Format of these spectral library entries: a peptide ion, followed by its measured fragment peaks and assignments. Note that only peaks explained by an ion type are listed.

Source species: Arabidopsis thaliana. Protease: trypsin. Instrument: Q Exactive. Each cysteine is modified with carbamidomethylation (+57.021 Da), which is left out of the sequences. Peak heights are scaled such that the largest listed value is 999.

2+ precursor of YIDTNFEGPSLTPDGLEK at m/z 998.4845
{392.178, 77} b3
{640.334, 59} y6-H2O
{658.345, 737} y6
{737.316, 33} b6-NH3
{754.348, 69} b6
{759.390, 317} y7
{872.481, 88} y8
{1056.561, 477} y10
{1095.568, 89} y11-H2O
{1113.583, 999} y11
{1224.615, 190} y12-H2O
{1242.625, 543} y12
{1389.695, 420} y13
{1503.742, 250} y14
{1719.812, 320} y16
Probability correct: 99%

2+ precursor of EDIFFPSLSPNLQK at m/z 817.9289
{358.164, 147} b3
{453.248, 27} int. PNLQ
{492.282, 47} y9++
{505.233, 49} b4
{582.327, 23} y5-NH3
{599.356, 195} y5
{669.365, 25} y6-NH3
{686.388, 108} y6
{799.474, 44} y7
{886.502, 74} y8
{965.543, 61} y9-H2O
{983.557, 999} y9
{1130.626, 260} y10
{1277.694, 138} y11
Probability correct: 99%